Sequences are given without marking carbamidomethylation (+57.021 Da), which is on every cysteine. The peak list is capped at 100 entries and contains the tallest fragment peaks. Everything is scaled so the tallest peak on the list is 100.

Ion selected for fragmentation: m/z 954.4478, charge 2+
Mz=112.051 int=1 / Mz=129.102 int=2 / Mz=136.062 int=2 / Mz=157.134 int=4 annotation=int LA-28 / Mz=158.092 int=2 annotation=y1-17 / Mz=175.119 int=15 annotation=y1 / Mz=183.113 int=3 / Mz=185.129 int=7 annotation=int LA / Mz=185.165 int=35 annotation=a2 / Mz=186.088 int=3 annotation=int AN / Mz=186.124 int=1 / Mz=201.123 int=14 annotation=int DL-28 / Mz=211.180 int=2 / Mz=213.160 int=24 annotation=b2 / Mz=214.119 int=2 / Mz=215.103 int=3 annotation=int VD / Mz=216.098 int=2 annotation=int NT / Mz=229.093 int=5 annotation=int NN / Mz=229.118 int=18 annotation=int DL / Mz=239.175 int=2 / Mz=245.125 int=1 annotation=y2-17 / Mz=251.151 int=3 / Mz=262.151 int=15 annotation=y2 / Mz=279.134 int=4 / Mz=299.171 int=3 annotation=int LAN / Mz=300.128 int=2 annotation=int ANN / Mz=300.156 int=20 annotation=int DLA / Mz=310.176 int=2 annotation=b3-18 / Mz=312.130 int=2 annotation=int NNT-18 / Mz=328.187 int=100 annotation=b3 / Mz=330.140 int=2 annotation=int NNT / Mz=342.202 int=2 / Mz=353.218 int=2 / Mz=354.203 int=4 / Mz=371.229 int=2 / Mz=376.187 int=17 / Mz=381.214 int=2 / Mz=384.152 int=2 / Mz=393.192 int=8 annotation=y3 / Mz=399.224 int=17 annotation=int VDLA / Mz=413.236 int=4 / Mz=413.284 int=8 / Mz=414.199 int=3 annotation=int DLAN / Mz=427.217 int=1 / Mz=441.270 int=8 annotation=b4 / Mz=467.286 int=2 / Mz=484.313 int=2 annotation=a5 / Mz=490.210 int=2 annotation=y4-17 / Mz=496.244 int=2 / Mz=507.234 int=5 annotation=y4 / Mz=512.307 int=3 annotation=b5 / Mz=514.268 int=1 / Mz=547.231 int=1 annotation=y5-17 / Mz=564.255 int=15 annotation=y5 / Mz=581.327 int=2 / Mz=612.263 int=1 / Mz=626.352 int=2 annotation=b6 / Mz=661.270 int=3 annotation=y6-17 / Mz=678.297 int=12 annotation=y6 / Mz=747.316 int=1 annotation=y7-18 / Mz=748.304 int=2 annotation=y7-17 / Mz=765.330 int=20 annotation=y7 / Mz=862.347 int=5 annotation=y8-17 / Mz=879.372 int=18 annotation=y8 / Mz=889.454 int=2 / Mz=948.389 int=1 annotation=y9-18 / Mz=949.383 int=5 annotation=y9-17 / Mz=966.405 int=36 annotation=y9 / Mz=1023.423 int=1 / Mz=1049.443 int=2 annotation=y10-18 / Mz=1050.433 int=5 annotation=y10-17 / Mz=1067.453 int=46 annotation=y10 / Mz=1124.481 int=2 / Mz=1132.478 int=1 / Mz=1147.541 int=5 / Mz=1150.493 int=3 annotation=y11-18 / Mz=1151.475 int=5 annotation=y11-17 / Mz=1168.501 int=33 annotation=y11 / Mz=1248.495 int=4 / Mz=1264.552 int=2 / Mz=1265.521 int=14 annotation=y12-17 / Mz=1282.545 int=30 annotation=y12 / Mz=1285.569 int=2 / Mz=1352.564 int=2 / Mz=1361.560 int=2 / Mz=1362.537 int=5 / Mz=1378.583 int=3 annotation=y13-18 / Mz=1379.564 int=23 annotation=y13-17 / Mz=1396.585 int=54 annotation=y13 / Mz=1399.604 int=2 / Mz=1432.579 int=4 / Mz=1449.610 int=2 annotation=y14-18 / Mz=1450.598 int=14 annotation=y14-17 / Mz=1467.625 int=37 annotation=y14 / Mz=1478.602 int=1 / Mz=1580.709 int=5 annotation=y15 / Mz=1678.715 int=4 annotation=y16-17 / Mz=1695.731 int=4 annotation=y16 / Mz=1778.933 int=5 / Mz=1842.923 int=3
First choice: IVDLANNTTSNSNGNMSR (99%)
Modifications: none
Chemical formula: C74H126N26O31S
Calculated monoisotopic mass: 1906.8803 Da
Mass error: +0.4 ppm
Matched intensity: 86%
Cleavages seen: 16 of 17
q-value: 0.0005
Neutral mass: 1906.881 Da
Order not fixed by the main ion series: I1-V2

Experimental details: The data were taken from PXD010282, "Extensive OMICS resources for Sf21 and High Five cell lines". The study's record names Spodoptera frugiperda and Trichoplusia ni. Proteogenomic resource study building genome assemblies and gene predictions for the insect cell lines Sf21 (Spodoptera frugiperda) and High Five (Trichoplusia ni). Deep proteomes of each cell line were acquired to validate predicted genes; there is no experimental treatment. Sample conditions: strain: Sf21; material: cells; extract: tryptic peptides, high pH reversed-phase prefractionated; method: MaxQuant Andromeda peak list, HCD FTMS. The peptides result from digestion with trypsin. Multiply charged fragments may be listed at their singly charged m/z, since the data were charge-deconvoluted.